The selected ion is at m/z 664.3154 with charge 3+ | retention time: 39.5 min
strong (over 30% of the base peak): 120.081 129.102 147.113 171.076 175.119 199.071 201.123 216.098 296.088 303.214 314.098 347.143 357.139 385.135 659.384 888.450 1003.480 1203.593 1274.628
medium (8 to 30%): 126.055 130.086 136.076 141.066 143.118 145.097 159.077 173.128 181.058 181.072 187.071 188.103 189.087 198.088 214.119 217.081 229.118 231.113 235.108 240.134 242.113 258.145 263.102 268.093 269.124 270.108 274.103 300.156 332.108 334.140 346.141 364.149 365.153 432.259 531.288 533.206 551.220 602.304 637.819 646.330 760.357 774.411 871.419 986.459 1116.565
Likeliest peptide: ESDAVNTASLDNDNIERK
Certainty: confident
Also possible: none
Chemical formula: C79H131N25O35
Calculated mass: 1989.9239 Da
Error: +0.2 ppm
Matched intensity: 61%
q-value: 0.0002
Protein match: DUF4349 domain-containing protein (TDE_2679, Q73J96)
Protein positions: 58-75
Organism: Treponema denticola
Residues whose order the peaks leave open: E1-S2, A4-T7, N14-I15
Peak identities:
| m/z | ion |
|---|---|
| 147.113 | y1+ |
| 303.214 | y2+ |
| 432.259 | y3+ |
| 659.384 | y5+ |
| 774.411 | y6+ |
| 888.450 | y7+ |
| 1003.480 | y8+ |
| 1116.565 | y9+ |
| 1203.593 | y10+ |
| 602.304 | y10++ |
| 1274.628 | y11+ |
| 637.819 | y11++ |
| 217.081 | b2+ |
| 332.108 | b3+ |
| 129.102 | y1-H2O+ |
| 130.086 | y1-NH3+ |
| 871.419 | y7-NH3+ |
| 986.459 | y8-NH3+ |
| 199.071 | b2-H2O+ |
| 314.098 | b3-H2O+ |
| 385.135 | b4-H2O+ |
| 189.087 | a2+ |
| 141.066 | int(AS-H2O) |
| 159.077 | int(AS) |
| 173.128 | int(SL-CO) |
| 187.071 | int(DA) |
| 188.103 | int(NT-CO) |
| 198.088 | int(NT-H2O) |
| 201.123 | int(SL) |
| 214.119 | int(VN) |
| 216.098 | int(NT) |
| 229.118 | int(LD) |
| 274.103 | int(SDA) |

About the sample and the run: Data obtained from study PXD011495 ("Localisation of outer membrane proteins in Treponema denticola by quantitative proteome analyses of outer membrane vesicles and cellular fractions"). This sample is of Treponema denticola ATCC 35405 origin. SDS-PAGE for 6 min, in-gel trypsin digestion, Orbitrap (Q Exactive) LC-MS/MS, label-free quantification with MaxQuant. Experimental condition: strain: ATCC 35405. Proteins were proteolysed with trypsin. Instrument | Q Exactive.